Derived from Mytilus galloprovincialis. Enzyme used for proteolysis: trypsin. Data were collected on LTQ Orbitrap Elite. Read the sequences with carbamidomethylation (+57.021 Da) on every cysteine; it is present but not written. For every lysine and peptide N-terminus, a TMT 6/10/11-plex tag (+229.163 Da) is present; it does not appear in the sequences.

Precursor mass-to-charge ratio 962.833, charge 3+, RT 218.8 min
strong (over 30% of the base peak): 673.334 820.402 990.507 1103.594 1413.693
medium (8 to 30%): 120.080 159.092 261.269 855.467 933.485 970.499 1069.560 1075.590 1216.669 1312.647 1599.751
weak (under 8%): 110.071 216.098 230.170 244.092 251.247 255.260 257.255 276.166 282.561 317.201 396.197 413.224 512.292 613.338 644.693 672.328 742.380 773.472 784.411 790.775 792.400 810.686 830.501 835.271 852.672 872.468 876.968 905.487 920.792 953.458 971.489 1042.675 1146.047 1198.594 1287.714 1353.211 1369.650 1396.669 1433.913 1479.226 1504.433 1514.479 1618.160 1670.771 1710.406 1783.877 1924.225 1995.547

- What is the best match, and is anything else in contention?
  {"SPGSDFLGILAWTNEVDLETVHTR": 0.99}

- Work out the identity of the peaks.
  110.071  imm. H
120.080  imm. F
159.092  imm. W
216.098  TN internal
230.170  intact tag
244.092  NE internal
276.166  y2
317.201  b1
396.197  y3-NH3
413.224  y3
512.292  y4
613.338  y5
673.334  b5
742.380  y6
820.402  b6
855.467  y7
905.487  a7
933.485  b7
953.458  y8-NH3
970.499  y8
990.507  b8
1069.560  y9
1075.590  a9
1103.594  b9
1198.594  y10
1216.669  b10
1287.714  b11
1312.647  y11
1396.669  y12-NH3
1413.693  y12
1783.877  y15

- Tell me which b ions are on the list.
  b1, b5, b6, b7, b8, b9, b10 and b11.

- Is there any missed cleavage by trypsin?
  No missed sites.